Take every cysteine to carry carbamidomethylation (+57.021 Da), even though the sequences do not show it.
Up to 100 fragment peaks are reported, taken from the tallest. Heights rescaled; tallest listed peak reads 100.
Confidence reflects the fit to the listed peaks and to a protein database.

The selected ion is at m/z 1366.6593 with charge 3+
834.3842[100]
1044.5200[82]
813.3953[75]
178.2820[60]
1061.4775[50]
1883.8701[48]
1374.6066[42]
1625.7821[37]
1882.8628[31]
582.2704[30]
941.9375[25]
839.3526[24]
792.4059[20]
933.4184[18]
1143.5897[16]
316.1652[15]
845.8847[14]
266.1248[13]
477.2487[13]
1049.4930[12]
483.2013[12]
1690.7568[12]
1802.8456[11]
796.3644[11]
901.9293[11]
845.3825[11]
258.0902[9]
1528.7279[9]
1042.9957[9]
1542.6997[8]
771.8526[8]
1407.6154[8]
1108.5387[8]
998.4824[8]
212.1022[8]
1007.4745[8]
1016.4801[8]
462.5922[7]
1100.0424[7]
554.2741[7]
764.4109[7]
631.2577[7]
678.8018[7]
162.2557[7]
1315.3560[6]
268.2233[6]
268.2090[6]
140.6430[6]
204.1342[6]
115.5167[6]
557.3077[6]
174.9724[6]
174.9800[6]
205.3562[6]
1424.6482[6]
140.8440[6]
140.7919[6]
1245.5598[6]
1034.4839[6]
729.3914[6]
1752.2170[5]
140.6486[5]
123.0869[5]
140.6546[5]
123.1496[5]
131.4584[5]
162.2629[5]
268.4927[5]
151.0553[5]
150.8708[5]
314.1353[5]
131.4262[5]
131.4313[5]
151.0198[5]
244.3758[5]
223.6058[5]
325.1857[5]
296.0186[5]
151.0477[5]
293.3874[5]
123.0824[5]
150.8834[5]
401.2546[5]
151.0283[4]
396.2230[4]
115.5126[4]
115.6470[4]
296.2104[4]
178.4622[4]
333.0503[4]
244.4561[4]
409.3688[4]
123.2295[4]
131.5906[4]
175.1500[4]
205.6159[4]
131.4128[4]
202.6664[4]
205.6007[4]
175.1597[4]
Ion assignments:
204.13 y2
477.25 y4
834.38 y7
1044.52 y9
1143.59 y10
1528.73 y13
1625.78 y14
813.40 y14^2
1882.86 y16
941.94 y16^2
998.48 y17^2
266.12 b2
933.42 b8
1061.48 b9
1245.56 b11
1374.61 b12
1542.70 b14
771.85 b14^2
845.38 b15^2
1802.85 b16
901.93 b16^2
1016.48 b18^2
1108.54 b20^2
678.80 b12-H2O^2
1007.47 b18-H2O^2
1043.00 b19-H2O^2
258.09 int. PC
314.14 int. PSE
316.17 int. PAF
325.19 int. QVP
483.20 int. PPCQ
557.31 int. PAFIQ
582.27 int. PPCQV
631.26 int. PMECL
845.88 b15^2+i
1883.87 y16+i
Ranked matches:
1. HQPTGPWEQPSEPAFIQTALPCPPCQVPIPMECLGK (90%)
Chemical formula: C182H277N47O53S4 | Calculated mass: 4096.9308 Da | Precursor error: +6.2 ppm | Bond coverage: 18 of 35 | Source protein: NF-X1-type zinc finger protein NFXL1 (NFXL1, Q6ZNB6) | Protein positions: 609-644 | Protein's organism: Homo sapiens | Precursor neutral mass: 4096.956 Da | Order not fixed by the main ion series: H1-Q2, P3-E8, P10-S11, P13-A14, Q17-T18, P21-C22, P24-Q26, P28-I29, P30-E32, C33-L34, G35-K36

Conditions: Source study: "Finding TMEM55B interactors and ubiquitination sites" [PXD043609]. The sample derives from Homo sapiens. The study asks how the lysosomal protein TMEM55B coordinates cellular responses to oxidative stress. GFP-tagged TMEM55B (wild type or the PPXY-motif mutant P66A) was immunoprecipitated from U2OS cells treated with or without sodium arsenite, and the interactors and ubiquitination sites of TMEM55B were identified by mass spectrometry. Sample details: strain: U2OS; material: cells; genotype: overexpression of TMEM55B-GFP; extract: GFP immunoprecipitation, gel bands. Protein digestion was performed with trypsin. The measurements used Orbitrap Fusion Lumos as the mass spectrometer and HCD for fragmentation.